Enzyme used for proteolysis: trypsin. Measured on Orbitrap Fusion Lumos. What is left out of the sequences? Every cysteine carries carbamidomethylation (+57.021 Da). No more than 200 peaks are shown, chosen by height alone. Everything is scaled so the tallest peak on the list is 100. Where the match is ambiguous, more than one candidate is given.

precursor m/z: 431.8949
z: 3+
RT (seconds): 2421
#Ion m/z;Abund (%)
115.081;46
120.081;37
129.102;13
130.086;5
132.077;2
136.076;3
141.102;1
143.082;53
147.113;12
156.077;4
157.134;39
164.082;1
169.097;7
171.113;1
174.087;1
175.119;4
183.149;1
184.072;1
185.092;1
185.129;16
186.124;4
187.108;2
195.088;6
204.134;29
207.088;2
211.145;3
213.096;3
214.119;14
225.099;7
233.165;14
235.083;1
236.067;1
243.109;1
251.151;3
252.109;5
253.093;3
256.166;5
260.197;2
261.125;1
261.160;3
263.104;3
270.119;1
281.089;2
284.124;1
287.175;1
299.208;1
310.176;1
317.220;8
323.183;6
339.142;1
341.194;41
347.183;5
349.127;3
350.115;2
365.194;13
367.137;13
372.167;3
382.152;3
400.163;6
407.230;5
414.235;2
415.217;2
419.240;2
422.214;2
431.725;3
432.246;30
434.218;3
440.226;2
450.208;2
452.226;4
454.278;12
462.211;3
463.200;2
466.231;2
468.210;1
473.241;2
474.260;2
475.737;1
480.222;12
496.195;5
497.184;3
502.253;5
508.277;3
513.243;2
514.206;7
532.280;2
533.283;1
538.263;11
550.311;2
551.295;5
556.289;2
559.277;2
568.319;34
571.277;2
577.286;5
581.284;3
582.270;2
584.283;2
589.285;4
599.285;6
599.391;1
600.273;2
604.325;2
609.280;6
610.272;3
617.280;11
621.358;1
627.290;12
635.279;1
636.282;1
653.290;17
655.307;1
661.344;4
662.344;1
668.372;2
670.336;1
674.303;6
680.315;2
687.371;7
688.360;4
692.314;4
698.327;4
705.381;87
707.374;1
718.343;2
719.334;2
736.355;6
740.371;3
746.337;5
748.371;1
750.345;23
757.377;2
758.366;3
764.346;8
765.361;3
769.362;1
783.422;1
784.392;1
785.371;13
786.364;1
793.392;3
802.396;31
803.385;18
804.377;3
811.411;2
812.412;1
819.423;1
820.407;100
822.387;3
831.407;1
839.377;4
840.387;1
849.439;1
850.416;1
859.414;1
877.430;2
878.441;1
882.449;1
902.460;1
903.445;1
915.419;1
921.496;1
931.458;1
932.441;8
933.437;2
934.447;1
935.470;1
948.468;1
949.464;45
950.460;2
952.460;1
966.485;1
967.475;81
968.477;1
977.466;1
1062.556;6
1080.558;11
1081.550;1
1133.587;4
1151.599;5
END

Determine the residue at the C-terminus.
Lysine, symbol K.

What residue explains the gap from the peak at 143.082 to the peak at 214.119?
The spacing comes out at 71.037. That corresponds to alanine (A), residue mass 71.037.

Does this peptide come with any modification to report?
Yes. Modification list: deamidation on N6.

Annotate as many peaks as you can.
y1+	147.113
y2+	204.134
y3+	341.194
y4+	454.278
y5+	568.319
y6+	705.381
y7+	820.407
y8+	967.475
y9+	1080.558
y10+	1151.599
b2+	143.082
b3+	214.119
y1-H2O+	129.102
y1-NH3+	130.086
y2-NH3+	187.108
y3-H2O+	323.183
y5-NH3+	551.295
y6-NH3+	688.360
y7-NH3+	803.385
b8-H2O+	822.387
b9-H2O+	935.470
a3+	186.124
int(AL-CO)	157.134
int(AL)	185.129
int(HG)	195.088
int(N[Deamidated]H-CO)	225.099
int(LF-CO)	233.165
int(IH)	251.151
int(HN)	252.109
int(N[Deamidated]H)	253.093
int(AAL)	256.166
int(LF)	261.160
int(FN[Deamidated])	263.104
int(HNI)	365.194
int(N[Deamidated]HN)	367.137
int(FN[Deamidated]H)	400.163
int(NIHG)	422.214
int(N[Deamidated]HNI)	480.222
int(HNIH)	502.253
int(LFN[Deamidated]H)	513.243
int(FN[Deamidated]HN)	514.206
Imm-F	120.081
y8+ iso1	968.477

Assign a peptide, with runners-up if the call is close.
AAALFN[Deamidated]HNIHGK
Match confidence: confident

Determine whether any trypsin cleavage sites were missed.
No missed sites.